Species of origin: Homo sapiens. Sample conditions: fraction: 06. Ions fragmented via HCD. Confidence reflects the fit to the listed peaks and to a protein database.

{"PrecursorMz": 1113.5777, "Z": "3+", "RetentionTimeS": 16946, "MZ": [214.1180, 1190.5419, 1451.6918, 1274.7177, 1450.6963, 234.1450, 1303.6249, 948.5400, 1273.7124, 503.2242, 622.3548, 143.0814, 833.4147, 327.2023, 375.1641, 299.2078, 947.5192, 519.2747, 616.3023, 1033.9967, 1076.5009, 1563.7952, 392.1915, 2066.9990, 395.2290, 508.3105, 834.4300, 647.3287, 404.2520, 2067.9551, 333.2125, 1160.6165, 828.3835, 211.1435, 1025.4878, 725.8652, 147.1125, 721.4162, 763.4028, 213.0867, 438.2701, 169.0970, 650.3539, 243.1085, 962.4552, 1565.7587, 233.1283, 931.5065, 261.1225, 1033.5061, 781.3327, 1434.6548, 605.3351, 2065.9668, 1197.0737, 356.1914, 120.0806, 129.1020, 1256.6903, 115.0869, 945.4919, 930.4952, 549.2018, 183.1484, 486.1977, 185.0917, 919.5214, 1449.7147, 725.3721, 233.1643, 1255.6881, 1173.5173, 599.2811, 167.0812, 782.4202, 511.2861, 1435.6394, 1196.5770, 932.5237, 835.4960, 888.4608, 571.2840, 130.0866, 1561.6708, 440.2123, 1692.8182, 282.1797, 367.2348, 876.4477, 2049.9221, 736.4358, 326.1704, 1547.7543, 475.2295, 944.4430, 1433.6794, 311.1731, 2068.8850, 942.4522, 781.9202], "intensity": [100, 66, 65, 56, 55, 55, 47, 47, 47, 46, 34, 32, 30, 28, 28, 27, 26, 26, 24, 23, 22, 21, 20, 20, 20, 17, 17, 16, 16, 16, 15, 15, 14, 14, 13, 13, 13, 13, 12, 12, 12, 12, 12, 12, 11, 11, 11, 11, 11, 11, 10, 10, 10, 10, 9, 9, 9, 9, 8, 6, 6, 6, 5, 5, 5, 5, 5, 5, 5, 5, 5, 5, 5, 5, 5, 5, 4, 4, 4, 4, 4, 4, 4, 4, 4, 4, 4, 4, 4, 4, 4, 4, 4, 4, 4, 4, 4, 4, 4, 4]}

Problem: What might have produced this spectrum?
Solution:
1) AAALPSPILNPDIPYNQLFINNEWQDAVSK - 99%

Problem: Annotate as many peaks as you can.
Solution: 115.0869 is a2 | 120.0806 is F immonium | 129.1020 is y1-H2O | 130.0866 is y1-NH3 | 143.0814 is b2 | 147.1125 is y1 | 167.0812 is int. PS-H2O | 183.1484 is int. LP-CO | 185.0917 is int. PS | 211.1435 is int. LP | 213.0867 is int. PD | 214.1180 is b3 | 233.1283 is int. PY-CO | 234.1450 is y2 | 243.1085 is int. NQ | 261.1225 is int. PY | 282.1797 is int. ALP | 299.2078 is a4 | 326.1704 is int. PDI | 327.2023 is b4 | 333.2125 is y3 | 356.1914 is int. NQL | 375.1641 is int. PYN | 395.2290 is int. LPSP | 404.2520 is y4 | 438.2701 is int. PILN | 440.2123 is int. LNPD | 503.2242 is int. PYNQ | 508.3105 is int. PSPIL | 511.2861 is b6 | 519.2747 is y5 | 622.3548 is int. PSPILN | 647.3287 is y6 | 650.3539 is int. PILNPD | 721.4162 is b8 | 833.4147 is y7 | 944.4430 is y8-H2O | 948.5400 is b10 | 962.4552 is y8 | 1033.5061 is y17^2 | 1076.5009 is y9 | 1160.6165 is b12 | 1173.5173 is y10-NH3 | 1190.5419 is y10 | 1255.6881 is b13-H2O | 1256.6903 is b13-NH3 | 1273.7124 is b13 | 1274.7177 is b13 isotope | 1303.6249 is y11 | 1433.6794 is y12-NH3 | 1449.7147 is y25-NH3^2 | 1450.6963 is y12 | 1451.6918 is y12 isotope | 1563.7952 is y13

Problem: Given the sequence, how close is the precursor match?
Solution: The theoretical m/z is 1113.5734, which gives an error of +3.9 ppm.